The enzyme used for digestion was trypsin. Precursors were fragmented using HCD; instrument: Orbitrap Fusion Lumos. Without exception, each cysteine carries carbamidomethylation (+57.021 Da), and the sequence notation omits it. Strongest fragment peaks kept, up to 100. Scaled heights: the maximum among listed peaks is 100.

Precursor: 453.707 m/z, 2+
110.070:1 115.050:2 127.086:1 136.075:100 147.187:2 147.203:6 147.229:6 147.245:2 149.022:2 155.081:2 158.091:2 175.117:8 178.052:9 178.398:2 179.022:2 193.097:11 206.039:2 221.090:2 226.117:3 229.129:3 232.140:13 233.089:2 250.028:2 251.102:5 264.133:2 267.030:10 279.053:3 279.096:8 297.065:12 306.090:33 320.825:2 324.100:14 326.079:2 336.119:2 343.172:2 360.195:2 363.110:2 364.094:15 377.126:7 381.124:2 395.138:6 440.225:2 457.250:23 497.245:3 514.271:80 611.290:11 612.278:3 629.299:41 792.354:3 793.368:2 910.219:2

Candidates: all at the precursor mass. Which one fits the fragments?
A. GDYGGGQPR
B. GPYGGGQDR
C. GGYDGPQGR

Best fit: C
Matching b and y ions: 5 for A, 2 for B and 9 for C.

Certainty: very strong
Peak annotations: 136.08: Y immonium, 514.27: y5, 629.30: y6, 457.25: y4, 232.14: y2, 193.10: int. GY-CO, 611.29: y6-H2O, 279.10: int. YD, 175.12: y1, 251.10: int. YD-CO, 497.25: y5-NH3, 229.13: y4++, 612.28: y6-NH3, 226.12: int. PQ, 792.35: y7, 343.17: y3-NH3, 221.09: int. GY, 360.20: y3, 440.23: y4-NH3, 336.12: int. GYD, 155.08: int. GP, 115.05: b2, 158.09: y1-NH3, 127.09: int. GP-CO